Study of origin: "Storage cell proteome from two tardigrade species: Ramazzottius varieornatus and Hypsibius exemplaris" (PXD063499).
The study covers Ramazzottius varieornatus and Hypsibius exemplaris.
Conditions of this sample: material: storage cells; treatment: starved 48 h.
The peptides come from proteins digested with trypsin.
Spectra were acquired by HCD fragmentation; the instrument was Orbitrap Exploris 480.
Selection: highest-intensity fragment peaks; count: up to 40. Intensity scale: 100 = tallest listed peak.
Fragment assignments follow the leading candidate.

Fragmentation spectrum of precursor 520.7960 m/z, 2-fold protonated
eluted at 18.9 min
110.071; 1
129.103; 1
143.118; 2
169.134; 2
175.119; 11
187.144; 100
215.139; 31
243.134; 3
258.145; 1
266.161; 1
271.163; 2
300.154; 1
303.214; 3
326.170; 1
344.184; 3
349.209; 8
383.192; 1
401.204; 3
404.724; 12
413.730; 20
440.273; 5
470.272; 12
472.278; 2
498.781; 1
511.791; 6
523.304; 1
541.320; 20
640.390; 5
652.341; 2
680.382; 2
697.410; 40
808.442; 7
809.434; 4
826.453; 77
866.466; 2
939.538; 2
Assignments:
175.119 → y1
303.214 → y2
440.273 → y3
541.320 → y4
271.163 → y4++
640.390 → y5
697.410 → y6
349.209 → y6++
826.453 → y7
413.730 → y7++
939.538 → y8
470.272 → y8++
215.139 → b2
344.184 → b3
401.204 → b4
866.466 → b8
680.382 → y6-NH3
808.442 → y7-H2O
809.434 → y7-NH3
404.724 → y7-H2O++
326.170 → b3-H2O
383.192 → b4-H2O
187.144 → a2
511.791 → p-H2O++
243.134 → int(LE)
258.145 → int(GVT)
266.161 → int(HK)
300.154 → int(LEG)
110.071 → imm. H
First choice: TLEGVTHKR (confidence 0.99)
Theoretical neutral mass: 1039.5774 Da; Mass error: +0.0 ppm; Share of listed intensity explained: 97%; Cleavages seen: 8 of 8; Species: Ramazzottius varieornatus; Order not fixed by the main ion series: none